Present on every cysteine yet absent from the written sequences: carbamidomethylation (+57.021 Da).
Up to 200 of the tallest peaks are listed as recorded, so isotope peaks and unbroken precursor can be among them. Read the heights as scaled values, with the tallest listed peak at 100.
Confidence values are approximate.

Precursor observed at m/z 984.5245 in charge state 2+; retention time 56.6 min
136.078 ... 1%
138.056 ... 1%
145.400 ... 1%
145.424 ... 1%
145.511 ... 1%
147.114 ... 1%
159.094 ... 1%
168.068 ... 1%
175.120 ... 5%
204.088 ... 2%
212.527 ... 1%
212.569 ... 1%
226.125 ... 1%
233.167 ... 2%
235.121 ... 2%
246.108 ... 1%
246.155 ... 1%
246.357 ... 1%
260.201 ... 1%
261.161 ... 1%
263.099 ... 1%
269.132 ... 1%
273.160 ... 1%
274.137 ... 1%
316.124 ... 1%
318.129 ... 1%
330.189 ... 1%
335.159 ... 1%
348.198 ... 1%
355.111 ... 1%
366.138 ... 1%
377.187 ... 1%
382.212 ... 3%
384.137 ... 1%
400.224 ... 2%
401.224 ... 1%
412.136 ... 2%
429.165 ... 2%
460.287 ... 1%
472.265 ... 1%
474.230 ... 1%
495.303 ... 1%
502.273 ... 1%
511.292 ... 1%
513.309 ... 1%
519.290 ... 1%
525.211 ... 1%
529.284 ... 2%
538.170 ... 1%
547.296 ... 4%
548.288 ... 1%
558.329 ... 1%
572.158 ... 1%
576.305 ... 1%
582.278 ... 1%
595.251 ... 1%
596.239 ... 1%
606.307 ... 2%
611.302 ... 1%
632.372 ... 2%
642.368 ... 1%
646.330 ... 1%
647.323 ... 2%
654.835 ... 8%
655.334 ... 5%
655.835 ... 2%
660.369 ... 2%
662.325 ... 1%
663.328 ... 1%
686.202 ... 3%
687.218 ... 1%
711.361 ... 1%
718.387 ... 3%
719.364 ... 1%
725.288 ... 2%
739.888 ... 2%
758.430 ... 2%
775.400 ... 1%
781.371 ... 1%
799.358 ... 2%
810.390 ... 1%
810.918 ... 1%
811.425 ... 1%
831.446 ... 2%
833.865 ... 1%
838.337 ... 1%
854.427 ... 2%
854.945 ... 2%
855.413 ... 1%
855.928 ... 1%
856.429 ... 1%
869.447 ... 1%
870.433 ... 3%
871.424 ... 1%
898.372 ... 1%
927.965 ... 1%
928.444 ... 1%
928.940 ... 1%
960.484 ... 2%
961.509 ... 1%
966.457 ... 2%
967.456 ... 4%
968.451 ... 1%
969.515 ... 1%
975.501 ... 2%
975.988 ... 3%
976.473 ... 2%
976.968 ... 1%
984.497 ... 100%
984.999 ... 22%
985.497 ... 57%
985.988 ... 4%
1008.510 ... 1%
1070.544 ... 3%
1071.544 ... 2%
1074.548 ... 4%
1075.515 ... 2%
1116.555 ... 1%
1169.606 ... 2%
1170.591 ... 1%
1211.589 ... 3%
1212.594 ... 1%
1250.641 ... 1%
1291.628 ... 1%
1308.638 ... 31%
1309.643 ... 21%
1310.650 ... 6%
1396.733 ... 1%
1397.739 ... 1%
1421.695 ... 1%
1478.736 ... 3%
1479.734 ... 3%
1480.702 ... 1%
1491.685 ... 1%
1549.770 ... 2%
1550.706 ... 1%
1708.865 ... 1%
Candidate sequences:
1. IFSAAGLPHNEIAAQICR (0.99)
PTMs: only the fixed ones; Monoisotopic mass: 1967.0047 Da; Mass error: +15.1 ppm; Cleavages seen: 14 of 17; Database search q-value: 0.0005
Annotation: 175.12 -> y(1) +R; 647.32 -> y(5); 831.45 -> y(7) +IA; 960.48 -> y(8) +E; 1074.55 -> y(9) +N; 1211.59 -> y(10) +H; 606.31 -> y(10)^2; 1308.64 -> y(11) +P; 654.84 -> y(11)^2; 711.36 -> y(12)^2 +L; 1478.74 -> y(13) +G; 739.89 -> y(13)^2; 1549.77 -> y(14) +A; 775.40 -> y(14)^2; 810.92 -> y(15)^2 +A; 854.43 -> y(16)^2 +S; 927.97 -> y(17)^2 +F; 261.16 -> b(2) +IF; 348.20 -> b(3) +S; 547.30 -> b(6) +AAG; 660.37 -> b(7) +L; 1008.51 -> b(10) +PHN; 1250.64 -> b(12) +EI; 1291.63 -> y(11)-NH3; 529.28 -> b(6)-H2O; 642.37 -> b(7)-H2O; 233.17 -> a(2); 519.29 -> a(6); 632.37 -> a(7); 975.50 -> precursor-H2O^2; 975.99 -> precursor-NH3^2; 662.33 -> int PHNEIA; 655.33 -> y(11)^2 iso1; 655.84 -> y(11)^2 iso2; 663.33 -> int PHNEIA iso1; 811.43 -> y(15)^2 iso1; 1212.59 -> y(10) iso1; 1309.64 -> y(11) iso1; 1310.65 -> y(11) iso2; 1479.73 -> y(13) iso1

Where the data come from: The sample originates from Homo sapiens. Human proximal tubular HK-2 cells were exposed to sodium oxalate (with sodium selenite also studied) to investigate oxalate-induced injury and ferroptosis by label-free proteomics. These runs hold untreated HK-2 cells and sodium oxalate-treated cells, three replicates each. Urea lysis, FASP trypsin digestion; nanoLC (EASY nLC 1200, 30 cm C18, 150 min gradient) on Q Exactive HF-X, data-dependent acquisition, HCD top 60. Proteins were proteolysed with trypsin. Fragmentation type: HCD.